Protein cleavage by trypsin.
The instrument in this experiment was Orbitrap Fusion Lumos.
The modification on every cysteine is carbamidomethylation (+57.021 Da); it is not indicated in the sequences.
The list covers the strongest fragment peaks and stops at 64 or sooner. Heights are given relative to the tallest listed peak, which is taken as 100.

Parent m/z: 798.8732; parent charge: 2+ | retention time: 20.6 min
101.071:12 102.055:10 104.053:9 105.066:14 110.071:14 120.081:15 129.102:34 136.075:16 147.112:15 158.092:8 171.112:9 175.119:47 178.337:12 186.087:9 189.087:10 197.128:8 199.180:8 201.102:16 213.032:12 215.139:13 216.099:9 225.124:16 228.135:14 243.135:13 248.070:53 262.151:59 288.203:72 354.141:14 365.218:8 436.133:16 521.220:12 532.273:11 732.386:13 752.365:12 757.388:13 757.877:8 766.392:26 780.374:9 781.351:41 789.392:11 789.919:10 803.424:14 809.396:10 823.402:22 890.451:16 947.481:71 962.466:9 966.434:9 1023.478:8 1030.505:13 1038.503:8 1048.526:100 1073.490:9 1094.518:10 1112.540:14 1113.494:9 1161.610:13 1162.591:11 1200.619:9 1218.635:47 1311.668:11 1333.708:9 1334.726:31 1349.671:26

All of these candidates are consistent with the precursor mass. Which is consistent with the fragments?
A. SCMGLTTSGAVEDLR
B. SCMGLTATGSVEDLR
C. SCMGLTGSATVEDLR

C
Compare the matched b and y ions: 10 for A, 10 for B and 13 for C.

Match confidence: 99%
Fragment assignments: y1 = 175.12, y2 = 288.20, y4 = 532.27, y6 = 732.39, y7 = 803.42, y8 = 890.45, y9 = 947.48, y10 = 1048.53, y11 = 1161.61, y12 = 1218.64, y13 = 1349.67, b2 = 248.07, b4 = 436.13, y1-NH3 = 158.09, y12-H2O = 1200.62, int(GL) = 171.11, int(LT-H2O) = 197.13, int(LT) = 215.14, int(GSA) = 216.10, imm(E) = 102.06, imm(M) = 104.05